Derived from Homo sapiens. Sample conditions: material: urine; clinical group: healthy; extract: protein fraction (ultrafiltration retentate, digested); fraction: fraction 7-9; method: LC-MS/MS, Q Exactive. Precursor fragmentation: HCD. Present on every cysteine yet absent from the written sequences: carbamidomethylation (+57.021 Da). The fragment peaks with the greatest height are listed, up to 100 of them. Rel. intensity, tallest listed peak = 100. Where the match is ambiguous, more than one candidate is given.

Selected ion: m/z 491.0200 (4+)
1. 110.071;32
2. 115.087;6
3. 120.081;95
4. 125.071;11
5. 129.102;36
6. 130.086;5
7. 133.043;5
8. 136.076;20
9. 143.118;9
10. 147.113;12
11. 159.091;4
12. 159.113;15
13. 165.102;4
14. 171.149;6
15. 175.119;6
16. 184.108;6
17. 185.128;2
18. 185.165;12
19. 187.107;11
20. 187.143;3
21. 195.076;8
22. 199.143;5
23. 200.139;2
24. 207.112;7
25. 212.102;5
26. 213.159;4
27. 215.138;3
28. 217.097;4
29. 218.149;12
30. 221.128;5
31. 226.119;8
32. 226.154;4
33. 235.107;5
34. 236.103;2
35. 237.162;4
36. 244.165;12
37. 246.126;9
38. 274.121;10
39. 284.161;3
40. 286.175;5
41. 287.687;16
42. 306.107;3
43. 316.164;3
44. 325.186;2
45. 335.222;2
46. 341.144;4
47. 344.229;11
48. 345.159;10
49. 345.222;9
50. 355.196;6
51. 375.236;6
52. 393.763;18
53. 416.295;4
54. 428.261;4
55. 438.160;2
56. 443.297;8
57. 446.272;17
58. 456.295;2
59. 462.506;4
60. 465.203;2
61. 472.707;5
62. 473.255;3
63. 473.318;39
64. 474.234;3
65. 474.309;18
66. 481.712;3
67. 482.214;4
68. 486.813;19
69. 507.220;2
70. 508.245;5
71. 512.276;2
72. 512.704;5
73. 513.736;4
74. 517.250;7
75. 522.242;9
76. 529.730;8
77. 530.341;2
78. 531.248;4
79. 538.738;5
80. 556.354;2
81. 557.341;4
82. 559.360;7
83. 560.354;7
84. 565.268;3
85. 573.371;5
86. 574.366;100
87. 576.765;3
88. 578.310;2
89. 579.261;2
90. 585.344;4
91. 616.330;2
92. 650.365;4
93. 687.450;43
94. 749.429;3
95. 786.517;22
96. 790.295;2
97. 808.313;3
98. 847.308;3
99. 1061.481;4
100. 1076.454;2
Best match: NPQDKDGSFSVVITGLRK
Confidence in the match: high
Elemental formula: C85H141N25O28
Precursor mass error: +6.7 ppm
Cleavages seen: 10 of 17
From protein: Polymeric immunoglobulin receptor (PIGR, P01833)
Species: Homo sapiens
Residues the ladder does not order: Q3-F9, L16-R17
Peak identities: 574.366 [y5], 120.081 [immonium F], 687.450 [y6], 473.318 [y4], 129.102 [y1-H2O], 786.517 [y7], 486.813 [y9++], 393.763 [y7++], 287.687 [y5++], 159.113 [internal SV-CO], 185.165 [internal VI-CO], 147.113 [y1], 344.229 [y6++], 187.107 [internal SV], 195.076 [b2-NH3], 529.730 [b10-H2O++], 443.297 [y8++], 226.119 [internal PQ], 207.112 [internal SF-CO], 184.108 [a2], 171.149 [internal VV-CO], 286.175 [internal SVV], 199.143 [internal VV], 212.102 [b2], 235.107 [internal SF], 130.086 [y1-NH3], 538.738 [b10++], 416.295 [y3], 237.162 [y4++], 341.144 [b6-NH3++], 462.506 [y17++++], 428.261 [internal TGLR], 217.097 [internal SF-H2O], 557.341 [y5-NH3], 213.159 [internal VI], 215.138 [internal IT], 187.143 [internal IT-CO], 565.268 [b5-H2O], 556.354 [y5-H2O], 579.261 [b11-H2O++], 456.295 [y4-NH3], 200.139 [y3-NH3++], 1076.454 [b10], 335.222 [y6-H2O++], 438.160 [b4-NH3]